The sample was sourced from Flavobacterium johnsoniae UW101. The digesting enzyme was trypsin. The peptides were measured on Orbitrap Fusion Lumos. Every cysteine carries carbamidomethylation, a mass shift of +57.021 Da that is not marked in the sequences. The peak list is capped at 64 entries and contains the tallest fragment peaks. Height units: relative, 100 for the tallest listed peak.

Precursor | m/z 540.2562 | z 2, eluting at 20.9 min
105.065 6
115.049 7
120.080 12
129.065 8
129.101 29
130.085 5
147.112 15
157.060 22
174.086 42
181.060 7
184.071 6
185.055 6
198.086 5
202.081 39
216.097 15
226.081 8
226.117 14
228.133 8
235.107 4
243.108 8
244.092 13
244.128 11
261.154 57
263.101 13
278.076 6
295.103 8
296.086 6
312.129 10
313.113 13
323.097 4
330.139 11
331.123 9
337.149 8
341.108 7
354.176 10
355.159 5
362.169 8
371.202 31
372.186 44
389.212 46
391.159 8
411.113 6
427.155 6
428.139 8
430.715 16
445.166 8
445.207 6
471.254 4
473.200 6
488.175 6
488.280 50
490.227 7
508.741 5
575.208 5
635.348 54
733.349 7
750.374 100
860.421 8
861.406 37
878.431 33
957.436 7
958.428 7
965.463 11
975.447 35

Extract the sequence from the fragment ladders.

Precursor (2+) at m/z 540.2562: neutral mass 1078.498 Da.

y ladder, read from the C-terminal end, beginning with water plus a proton (19.018):
y1 147.112: +128.094 = K
y2 261.154: +114.042 = N
y3 389.212: +128.058 = Q
y4 488.280: +99.068 = V
y5 635.348: +147.068 = F
y6 750.374: +115.026 = D
y7 878.431: +128.057 = Q
y8 965.463: +87.032 = S
Step from the final y ion to the whole peptide (MH+): 114.04 = N

b fragments, read from the N-terminus, starting with one proton (1.007):
b2 202.081: +201.074 = possibly N + S (order not shown)
b3 330.139: +128.058 = Q
b4 445.166: +115.027 = D

It matches NSQDFVQNK, which is 1078.504 Da by calculation.

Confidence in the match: confident, 99%
Ion assignments: [(120.080, "imm. F"), (129.101, "y1-18"), (130.085, "y1-17"), (147.112, "y1"), (174.086, "a2"), (184.071, "b2-18"), (185.055, "b2-17"), (198.086, "int(SQ-18)"), (202.081, "b2"), (216.097, "int(SQ)"), (228.133, "int(VQ)"), (235.107, "int(DF-28)"), (243.108, "int(QN)"), (244.092, "int(QD)"), (244.128, "y2-17"), (261.154, "y2"), (263.101, "int(DF)"), (312.129, "b3-18"), (313.113, "b3-17"), (330.139, "b3"), (331.123, "int(SQD)"), (362.169, "int(DFV)"), (371.202, "y3-18"), (372.186, "y3-17"), (389.212, "y3"), (391.159, "int(QDF)"), (427.155, "b4-18"), (428.139, "b4-17"), (430.715, "y7-18^2+"), (445.166, "b4"), (471.254, "y4-17"), (488.280, "y4"), (490.227, "int(QDFV)"), (575.208, "b5-17"), (635.348, "y5"), (733.349, "y6-17"), (750.374, "y6"), (860.421, "y7-18"), (861.406, "y7-17"), (878.431, "y7"), (965.463, "y8")]